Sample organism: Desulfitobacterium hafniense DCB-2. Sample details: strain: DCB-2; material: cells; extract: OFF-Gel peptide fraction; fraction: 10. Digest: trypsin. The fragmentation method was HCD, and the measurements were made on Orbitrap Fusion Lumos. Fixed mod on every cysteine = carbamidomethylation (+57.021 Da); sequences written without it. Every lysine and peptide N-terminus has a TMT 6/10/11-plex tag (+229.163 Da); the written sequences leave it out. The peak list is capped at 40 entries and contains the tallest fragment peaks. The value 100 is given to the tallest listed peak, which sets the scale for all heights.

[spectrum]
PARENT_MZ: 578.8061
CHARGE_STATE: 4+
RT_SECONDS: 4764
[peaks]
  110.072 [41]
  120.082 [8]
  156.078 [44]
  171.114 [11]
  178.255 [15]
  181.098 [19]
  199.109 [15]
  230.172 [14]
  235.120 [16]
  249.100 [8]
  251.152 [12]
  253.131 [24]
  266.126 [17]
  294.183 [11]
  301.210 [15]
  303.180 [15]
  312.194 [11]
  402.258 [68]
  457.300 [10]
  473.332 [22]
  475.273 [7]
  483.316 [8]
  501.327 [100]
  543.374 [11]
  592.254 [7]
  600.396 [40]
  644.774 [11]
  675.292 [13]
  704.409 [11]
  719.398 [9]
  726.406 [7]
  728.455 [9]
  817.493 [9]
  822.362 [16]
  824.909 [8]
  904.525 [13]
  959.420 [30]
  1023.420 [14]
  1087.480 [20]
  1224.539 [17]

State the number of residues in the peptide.
Its length is 17 residues.

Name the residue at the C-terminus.
Arginine, i.e. R.

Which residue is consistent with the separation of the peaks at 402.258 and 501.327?
Observed difference: 99.069. Matching residue: valine (V). Residue mass: 99.068.

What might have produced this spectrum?
1) ATVVPTIIHQHFM[Oxidation]CEQR [secure, 99%]

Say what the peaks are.
- b3, 501.327
- b2, 402.258
- imm. H, 110.072
- b4, 600.396
- y7-CH4SO, 959.420
- a3, 473.332
- y8-CH4SO, 1087.480
- int. PT-H2O, 181.098
- y9-CH4SO, 1224.539
- int. HQ, 266.126
- y6-CH4SO, 822.362
- b1, 301.210
- int. PT, 199.109
- y2, 303.180
- tag ion, 230.172
- y7, 1023.420
- y5-CH4SO, 675.292
- int. IH, 251.152
- int. PT-CO, 171.114
- y9²⁺, 644.774
- int. PTI, 312.194
- int. PTI-H2O, 294.183
- imm. F, 120.082
- b3-H2O, 483.316
- y4, 592.254